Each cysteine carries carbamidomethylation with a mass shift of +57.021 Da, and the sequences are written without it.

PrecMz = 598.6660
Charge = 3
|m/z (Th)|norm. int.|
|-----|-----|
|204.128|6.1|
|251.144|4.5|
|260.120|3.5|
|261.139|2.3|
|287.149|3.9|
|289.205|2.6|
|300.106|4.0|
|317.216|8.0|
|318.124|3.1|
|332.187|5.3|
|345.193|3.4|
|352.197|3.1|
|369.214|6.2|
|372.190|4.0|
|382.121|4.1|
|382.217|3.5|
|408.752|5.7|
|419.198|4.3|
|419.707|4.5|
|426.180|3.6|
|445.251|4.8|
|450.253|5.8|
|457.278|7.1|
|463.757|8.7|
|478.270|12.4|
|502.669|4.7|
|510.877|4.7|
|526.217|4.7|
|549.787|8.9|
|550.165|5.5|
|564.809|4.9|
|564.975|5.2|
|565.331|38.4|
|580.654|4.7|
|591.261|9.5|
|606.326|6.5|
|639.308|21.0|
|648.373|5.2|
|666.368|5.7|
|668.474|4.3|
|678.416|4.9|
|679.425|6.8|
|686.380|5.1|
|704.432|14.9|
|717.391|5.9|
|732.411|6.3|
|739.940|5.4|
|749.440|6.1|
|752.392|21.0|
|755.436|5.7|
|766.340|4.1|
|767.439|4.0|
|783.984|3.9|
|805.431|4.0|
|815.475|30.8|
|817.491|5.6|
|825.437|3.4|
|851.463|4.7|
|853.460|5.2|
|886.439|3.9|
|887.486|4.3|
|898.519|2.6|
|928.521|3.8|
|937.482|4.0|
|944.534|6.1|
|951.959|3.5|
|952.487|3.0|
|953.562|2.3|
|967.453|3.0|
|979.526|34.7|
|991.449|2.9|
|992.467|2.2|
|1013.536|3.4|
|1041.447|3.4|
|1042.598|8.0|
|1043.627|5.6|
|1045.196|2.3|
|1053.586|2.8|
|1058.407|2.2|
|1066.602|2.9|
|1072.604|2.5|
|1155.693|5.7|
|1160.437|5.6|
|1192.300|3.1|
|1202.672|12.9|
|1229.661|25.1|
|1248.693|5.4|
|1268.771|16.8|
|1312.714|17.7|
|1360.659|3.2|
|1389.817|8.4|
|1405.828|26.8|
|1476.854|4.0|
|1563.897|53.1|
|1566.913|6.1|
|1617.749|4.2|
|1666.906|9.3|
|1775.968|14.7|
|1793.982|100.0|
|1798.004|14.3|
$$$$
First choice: TESAHLIVQHLTFLGK
Estimated probability: 99%
Mass error: -4.1 ppm
Bond coverage: 11 of 15
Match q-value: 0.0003
Source protein: Myosin-IIIb (Myo3b, Q1EG27)
Location: 431-446
Ions assigned:
317.216	y3
318.124	b3
352.197	internal HLT
463.757	y8-NH3²⁺
526.217	b5
549.787	b10-H2O²⁺
565.331	y5
606.326	b11-H2O²⁺
639.308	b6
678.416	y6
752.392	b7
815.475	y7
851.463	b8
979.526	b9
1042.598	y9
1155.693	y10
1229.661	b11
1268.771	y11
1312.714	b12-H2O
1405.828	y12
1476.854	y13
1563.897	y14
1793.982	p

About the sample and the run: The analysed material came from Mus musculus. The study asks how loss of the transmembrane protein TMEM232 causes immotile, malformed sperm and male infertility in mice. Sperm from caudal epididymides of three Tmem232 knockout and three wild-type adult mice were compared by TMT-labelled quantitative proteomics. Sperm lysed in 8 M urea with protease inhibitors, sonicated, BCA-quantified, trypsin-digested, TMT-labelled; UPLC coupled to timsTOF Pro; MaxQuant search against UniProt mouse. The sample: material: sperm from caudal epididymis; time: 8 weeks old; multiplexed genotypes: Tmem232 knockout and wild type. Proteins were digested with trypsin. MS instrument: timsTOF Pro. Charge deconvolution was applied to those fragments whose charge was readable.